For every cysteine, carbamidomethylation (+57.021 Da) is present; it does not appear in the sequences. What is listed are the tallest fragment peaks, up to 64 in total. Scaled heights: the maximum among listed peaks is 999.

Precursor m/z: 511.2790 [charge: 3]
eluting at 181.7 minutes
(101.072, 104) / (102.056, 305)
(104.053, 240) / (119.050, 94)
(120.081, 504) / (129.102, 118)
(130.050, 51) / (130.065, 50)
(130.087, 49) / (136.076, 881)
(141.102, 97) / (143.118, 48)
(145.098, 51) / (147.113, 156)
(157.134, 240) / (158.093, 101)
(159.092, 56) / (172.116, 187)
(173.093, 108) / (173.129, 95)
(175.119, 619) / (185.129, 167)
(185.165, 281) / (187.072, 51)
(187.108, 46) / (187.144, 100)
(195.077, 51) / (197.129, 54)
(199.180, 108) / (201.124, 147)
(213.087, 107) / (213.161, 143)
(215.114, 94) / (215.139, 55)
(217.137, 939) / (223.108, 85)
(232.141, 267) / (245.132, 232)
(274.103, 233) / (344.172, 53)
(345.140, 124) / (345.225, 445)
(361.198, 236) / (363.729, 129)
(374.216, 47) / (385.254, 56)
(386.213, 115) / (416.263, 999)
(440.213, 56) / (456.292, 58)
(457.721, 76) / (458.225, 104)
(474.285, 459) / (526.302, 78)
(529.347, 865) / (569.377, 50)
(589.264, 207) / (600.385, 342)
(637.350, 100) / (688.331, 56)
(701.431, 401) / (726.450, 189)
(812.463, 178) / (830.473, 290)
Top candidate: MITGDALETALAIGR, confident, 99%
Modifications: none
Molecular formula: C65H114N18O22S
Theoretical neutral mass: 1530.8076 Da
Precursor error: +4.9 ppm
Explained intensity: 59%
Bonds covered: 10 of 14
Protein: Calcium-transporting ATPase type 2C member 2 (ATP2C2, O75185)
Organism: Homo sapiens
Measured neutral mass: 1530.815 Da
Order taken from the database: M1-I2, T3-A6
Peak labels:
102.056,imm(E)
104.053,imm(M)
145.098,int(TA-CO)
157.134,int(AL-CO)
158.093,y1-NH3
173.093,int(TA)
175.119,y1
185.129,int(AL)
187.072,int(DA)
187.144,int(IT-CO)
197.129,int(IT-H2O)
215.114,y2-NH3
215.139,int(IT)
217.137,a2
232.141,y2
245.132,b2
274.103,int(TGD)
345.140,int(TGDA)
345.225,y3
416.263,y4
529.347,y5
589.264,b6
600.385,y6
701.431,y7
812.463,y8-H2O
830.473,y8

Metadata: The specimen is from Homo sapiens. Recorded for this sample: material: colorectal tissue, microdissected cells (FFPE); clinical group: adenoma. The proteins underwent trypsin digestion. Fragmentation type: HCD.